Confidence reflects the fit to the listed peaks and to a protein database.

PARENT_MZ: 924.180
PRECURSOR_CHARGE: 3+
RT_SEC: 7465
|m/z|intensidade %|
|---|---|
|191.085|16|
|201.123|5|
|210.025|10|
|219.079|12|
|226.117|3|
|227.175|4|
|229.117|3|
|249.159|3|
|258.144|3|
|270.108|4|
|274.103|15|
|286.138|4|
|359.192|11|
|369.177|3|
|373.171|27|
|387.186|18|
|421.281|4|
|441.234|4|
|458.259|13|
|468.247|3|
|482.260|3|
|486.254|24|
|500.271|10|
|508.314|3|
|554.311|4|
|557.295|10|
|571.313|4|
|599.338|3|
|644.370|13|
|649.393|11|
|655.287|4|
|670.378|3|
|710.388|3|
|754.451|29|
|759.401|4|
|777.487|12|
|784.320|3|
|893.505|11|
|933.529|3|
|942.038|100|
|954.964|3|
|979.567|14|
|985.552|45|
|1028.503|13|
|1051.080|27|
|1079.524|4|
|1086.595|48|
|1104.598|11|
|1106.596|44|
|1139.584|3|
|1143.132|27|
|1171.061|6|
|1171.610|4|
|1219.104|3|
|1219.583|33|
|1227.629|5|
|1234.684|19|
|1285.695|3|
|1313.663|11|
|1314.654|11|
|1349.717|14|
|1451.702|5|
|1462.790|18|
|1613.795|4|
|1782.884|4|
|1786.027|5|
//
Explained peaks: 191.09 int(MS-CO) | 201.12 b2 | 219.08 int(MS) | 227.18 int(II) | 229.12 int(DI) | 258.14 b3 | 274.10 int(TGD) | 286.14 int(GDI) | 373.17 b4 | 387.19 int(TGDI) | 421.28 int(PPLI) | 458.26 a5 | 468.25 b5-H2O | 486.25 b5 | 599.34 b6 | 644.37 y5 | 649.39 int(PPLIID) | 670.38 b7 | 759.40 y6 | 893.51 y15++ | 933.53 y16-NH3++ | 942.04 y16++ | 985.55 y17++ | 1051.08 y18++ | 1086.60 y19++ | 1106.60 y9 | 1143.13 y20++ | 1234.68 y10 | 1285.70 y23++ | 1349.72 y11 | 1462.79 y12 | 1786.03 y15
Best match: VTGDIIAMSPPLIIDKPHIDQIVER 99%
Modifications: none; Formula: C124H208N32O37S; Calculated monoisotopic mass: 2769.5099 Da; Share of listed intensity explained: 68%; Bond coverage: 15 of 24; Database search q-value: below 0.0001; Protein match: Probable pyridoxal-dependent aminotransferase (PA5313, Q9HTP1); Position in protein: 411-435; Organism: Pseudomonas aeruginosa; Observed mass: 2769.518 Da

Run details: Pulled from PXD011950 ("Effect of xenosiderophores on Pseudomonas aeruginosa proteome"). The sample was sourced from Pseudomonas aeruginosa PAO1. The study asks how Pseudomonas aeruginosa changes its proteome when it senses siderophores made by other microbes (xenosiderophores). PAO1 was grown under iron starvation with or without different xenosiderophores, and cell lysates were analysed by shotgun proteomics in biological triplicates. Recorded for this sample: strain: PAO1; material: cell lysate; medium: iron-starvation medium. The sample was digested using trypsin. The peptides were measured on Q Exactive.